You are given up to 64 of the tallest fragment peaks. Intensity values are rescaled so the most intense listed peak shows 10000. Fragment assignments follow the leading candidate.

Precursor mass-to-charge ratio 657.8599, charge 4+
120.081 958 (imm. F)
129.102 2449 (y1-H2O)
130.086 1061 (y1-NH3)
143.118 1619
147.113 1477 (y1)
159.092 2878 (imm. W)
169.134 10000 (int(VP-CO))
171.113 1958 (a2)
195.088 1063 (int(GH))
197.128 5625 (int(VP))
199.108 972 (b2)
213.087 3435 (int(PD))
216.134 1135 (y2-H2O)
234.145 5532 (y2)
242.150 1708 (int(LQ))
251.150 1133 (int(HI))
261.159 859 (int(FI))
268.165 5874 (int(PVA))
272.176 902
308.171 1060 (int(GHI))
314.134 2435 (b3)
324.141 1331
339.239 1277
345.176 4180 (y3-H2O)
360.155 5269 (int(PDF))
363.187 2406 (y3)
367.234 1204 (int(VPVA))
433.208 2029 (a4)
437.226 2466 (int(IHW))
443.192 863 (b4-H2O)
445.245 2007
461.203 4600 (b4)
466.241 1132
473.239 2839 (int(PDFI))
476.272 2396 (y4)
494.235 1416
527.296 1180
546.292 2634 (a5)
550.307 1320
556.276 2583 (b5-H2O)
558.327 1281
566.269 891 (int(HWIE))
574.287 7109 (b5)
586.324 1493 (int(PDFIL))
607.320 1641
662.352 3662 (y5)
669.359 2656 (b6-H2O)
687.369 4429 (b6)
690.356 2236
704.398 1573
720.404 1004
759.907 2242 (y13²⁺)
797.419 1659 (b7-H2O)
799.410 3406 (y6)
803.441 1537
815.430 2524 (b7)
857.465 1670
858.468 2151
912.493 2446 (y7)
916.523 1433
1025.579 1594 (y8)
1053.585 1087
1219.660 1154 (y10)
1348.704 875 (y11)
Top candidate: TPDFILQVPVAVEGHIIHWIESK - 0.99
Formula: C124H190N30O33
Calculated monoisotopic mass: 2627.4112 Da
Intensity explained: 81%
Bond coverage: 17 of 22
Measured neutral mass: 2627.410 Da

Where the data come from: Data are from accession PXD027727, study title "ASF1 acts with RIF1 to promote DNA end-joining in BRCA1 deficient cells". The origin of the sample is Homo sapiens. Conditions of this sample: strain: HEK293T; material: cells; genotype: overexpression of SFB-tagged ASF1B; treatment: bait: SFB-ASF1B; extract: tandem affinity purification. Proteins were proteolysed with trypsin. Peptides were fragmented with HCD and the spectra were recorded on Q Exactive HF.